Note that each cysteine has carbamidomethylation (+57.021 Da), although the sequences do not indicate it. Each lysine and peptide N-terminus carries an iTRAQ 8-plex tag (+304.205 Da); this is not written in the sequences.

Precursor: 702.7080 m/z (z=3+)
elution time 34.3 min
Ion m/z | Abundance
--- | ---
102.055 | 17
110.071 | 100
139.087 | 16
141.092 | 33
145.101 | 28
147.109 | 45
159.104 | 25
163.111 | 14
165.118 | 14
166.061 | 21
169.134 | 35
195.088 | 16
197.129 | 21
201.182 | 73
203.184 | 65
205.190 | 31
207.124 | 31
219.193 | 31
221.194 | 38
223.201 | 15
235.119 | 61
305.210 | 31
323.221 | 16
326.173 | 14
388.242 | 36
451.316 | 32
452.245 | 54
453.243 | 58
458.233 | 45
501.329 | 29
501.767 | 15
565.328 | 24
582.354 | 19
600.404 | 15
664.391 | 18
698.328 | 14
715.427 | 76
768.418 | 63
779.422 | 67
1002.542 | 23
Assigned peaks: 451.316 [y(1)], 582.354 [y(2)], 768.418 [y(4)], 453.243 [y(5)++], 501.767 [y(6)++], 452.245 [b(1)], 565.328 [b(2)], 664.391 [b(3)], 779.422 [b(4)], 501.329 [b(2)-CH4SO], 715.427 [b(4)-CH4SO], 102.055 [immonium E], 110.071 [immonium H], 305.210 [tag ion]
Interpretation: M[+15.9949]IVDPVEPHGEMK
Match confidence: very strong
Monoisotopic mass: 2105.1111 Da; Mass error: -4.2 ppm; Matched intensity: 44%; Bonds covered: 9 of 12; Order not fixed by the main ion series: P5-E7, G10-E11

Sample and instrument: This one is from Capra hircus. Sample conditions: strain: Anhui white goat; material: ovary; itraq mix: prepubertal and pubertal ovaries. The digesting enzyme was trypsin. The instrument was Q Exactive HF.